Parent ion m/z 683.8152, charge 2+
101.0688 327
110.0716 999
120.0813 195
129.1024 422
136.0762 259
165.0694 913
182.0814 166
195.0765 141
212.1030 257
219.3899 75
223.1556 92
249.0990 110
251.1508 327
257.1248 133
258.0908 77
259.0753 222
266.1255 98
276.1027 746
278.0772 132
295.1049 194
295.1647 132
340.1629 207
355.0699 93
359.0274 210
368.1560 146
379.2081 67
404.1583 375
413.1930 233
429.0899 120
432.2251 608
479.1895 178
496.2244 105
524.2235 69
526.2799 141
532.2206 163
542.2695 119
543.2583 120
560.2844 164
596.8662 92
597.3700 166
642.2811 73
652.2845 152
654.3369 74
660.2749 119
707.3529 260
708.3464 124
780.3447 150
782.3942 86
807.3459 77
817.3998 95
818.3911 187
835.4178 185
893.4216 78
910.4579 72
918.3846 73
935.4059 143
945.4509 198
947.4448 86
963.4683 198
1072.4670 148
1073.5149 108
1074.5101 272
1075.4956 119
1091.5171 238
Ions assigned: 110.0716 (Imm-H), 120.0813 (Imm-F), 136.0762 (Imm-Y), 182.0814 (y1), 212.1030 (b2-CH4SO), 223.1556 (int HL-CO), 251.1508 (int HL), 257.1248 (int QQ), 258.0908 (b2-H2O), 259.0753 (b2-NH3), 266.1255 (int QH), 276.1027 (b2), 295.1647 (y2), 340.1629 (b3-CH4SO), 379.2081 (int QHL), 404.1583 (b3), 413.1930 (int FQH), 432.2251 (y3), 526.2799 (int FQHL), 532.2206 (b4), 542.2695 (y4-H2O), 543.2583 (y4-NH3), 560.2844 (y4), 660.2749 (b5), 707.3529 (y5), 807.3459 (b6), 818.3911 (y6-NH3), 835.4178 (y6), 918.3846 (b7-NH3), 935.4059 (b7), 963.4683 (y7), 1072.4670 (b8), 1074.5101 (y8-NH3), 1091.5171 (y8)
Sequence: M(ox)QQQQFQHLY 0.99
Precursor mass error: +1.7 ppm
Cleavages seen: 8 of 9
Residues whose order the peaks leave open: M1-Q2

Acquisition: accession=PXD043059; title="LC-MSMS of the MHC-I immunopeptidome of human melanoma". Species of origin: Homo sapiens. Recorded for this sample: extract: MHC class I immunoprecipitated peptides. Sample preparation did not include digestion with a protease. The mass spectrometer was orbitrap.